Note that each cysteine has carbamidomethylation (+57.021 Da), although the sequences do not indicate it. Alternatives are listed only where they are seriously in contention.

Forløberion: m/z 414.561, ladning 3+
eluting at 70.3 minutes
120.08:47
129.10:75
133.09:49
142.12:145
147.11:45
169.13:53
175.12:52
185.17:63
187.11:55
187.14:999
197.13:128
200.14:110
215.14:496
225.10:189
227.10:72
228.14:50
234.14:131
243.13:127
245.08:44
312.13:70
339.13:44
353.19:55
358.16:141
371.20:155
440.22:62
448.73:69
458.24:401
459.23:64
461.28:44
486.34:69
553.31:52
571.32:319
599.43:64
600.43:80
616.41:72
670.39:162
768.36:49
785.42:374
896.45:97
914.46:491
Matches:
#1 ITLEDVISHSK	99%
Modified residues: none
Chemical formula: C54H92N14O19
Backbone bonds with an ion: 9 of 10
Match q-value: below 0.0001
Source protein: Ras GTPase-activating-like protein IQGAP2 (IQGAP2, Q13576)
Species: Homo sapiens
Neutral mass: 1240.661 Da
Labelled peaks: 147.11 (y(1) +K), 234.14 (y(2) +S), 371.20 (y(3) +H), 458.24 (y(4) +S), 571.32 (y(5) +I), 670.39 (y(6) +V), 785.42 (y(7) +D), 914.46 (y(8) +E), 215.14 (b(2) +IT), 129.10 (y(1)-H2O), 353.19 (y(3)-H2O), 440.22 (y(4)-H2O), 553.31 (y(5)-H2O), 896.45 (y(8)-H2O), 448.73 (y(8)-H2O++), 197.13 (b(2)-H2O), 187.14 (a(2)), 225.10 (internal-SH), 243.13 (internal-LE), 245.08 (internal-ED), 312.13 (internal-SHS), 358.16 (internal-LED)

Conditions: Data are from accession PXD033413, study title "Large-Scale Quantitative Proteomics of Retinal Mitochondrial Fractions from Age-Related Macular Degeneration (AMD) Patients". The biological source of the sample is Homo sapiens. Peptides were produced with trypsin as the protease. The instrument in this experiment was Orbitrap Fusion Lumos.